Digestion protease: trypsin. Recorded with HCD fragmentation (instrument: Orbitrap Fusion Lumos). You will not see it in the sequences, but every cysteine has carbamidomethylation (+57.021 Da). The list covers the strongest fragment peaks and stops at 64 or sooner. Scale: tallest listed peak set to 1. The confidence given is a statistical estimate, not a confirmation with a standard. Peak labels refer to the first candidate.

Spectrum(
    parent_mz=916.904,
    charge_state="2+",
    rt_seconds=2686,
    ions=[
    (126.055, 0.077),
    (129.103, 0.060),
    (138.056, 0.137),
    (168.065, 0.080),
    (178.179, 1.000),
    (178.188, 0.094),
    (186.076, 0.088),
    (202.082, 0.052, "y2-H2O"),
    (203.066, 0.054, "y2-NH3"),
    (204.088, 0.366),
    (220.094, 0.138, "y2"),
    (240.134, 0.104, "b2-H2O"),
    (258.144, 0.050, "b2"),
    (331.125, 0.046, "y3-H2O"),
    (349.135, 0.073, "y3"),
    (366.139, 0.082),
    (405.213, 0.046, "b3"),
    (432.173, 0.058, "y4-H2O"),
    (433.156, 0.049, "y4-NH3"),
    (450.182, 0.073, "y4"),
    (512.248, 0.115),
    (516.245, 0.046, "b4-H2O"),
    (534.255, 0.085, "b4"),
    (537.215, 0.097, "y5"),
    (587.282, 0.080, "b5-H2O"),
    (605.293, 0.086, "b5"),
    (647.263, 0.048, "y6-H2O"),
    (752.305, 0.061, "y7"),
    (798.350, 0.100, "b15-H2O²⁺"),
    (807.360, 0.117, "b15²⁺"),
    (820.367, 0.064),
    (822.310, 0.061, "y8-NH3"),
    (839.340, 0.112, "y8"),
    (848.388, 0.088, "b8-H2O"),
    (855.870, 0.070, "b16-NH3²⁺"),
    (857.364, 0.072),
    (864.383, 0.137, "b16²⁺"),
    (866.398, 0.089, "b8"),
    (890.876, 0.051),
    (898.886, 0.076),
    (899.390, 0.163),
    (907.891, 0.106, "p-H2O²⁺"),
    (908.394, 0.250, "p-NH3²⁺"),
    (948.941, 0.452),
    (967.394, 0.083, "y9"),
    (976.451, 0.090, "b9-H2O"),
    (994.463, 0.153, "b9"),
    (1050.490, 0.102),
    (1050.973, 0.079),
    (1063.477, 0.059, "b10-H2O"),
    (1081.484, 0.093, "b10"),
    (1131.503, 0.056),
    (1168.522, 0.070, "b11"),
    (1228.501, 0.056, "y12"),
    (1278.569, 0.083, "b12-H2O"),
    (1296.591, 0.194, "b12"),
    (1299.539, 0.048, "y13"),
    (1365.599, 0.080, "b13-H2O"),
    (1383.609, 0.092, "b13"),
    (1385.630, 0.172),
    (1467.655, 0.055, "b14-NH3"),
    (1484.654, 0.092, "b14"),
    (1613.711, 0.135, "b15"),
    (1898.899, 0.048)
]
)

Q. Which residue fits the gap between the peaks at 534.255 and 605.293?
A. Gap: 71.038 | Match: alanine (A) | Residue mass: 71.037

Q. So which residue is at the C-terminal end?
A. Serine [S].

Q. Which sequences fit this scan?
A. EKFEAGGFQSSQSTENS
Estimated confidence: 99%
Alternatives: none close

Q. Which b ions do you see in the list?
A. b2, b3, b4, b5, b8, b9, b10, b11, b12, b13, b14, b15 and b16.

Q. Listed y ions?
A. y2, y3, y4, y5, y7, y8, y9, y12 and y13.

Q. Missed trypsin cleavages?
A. 1 missed, following K2.

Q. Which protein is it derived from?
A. Cytochrome c oxidase assembly factor 6 homolog (Coa6, Q8BGD8, Mus musculus), residues 63 to 79.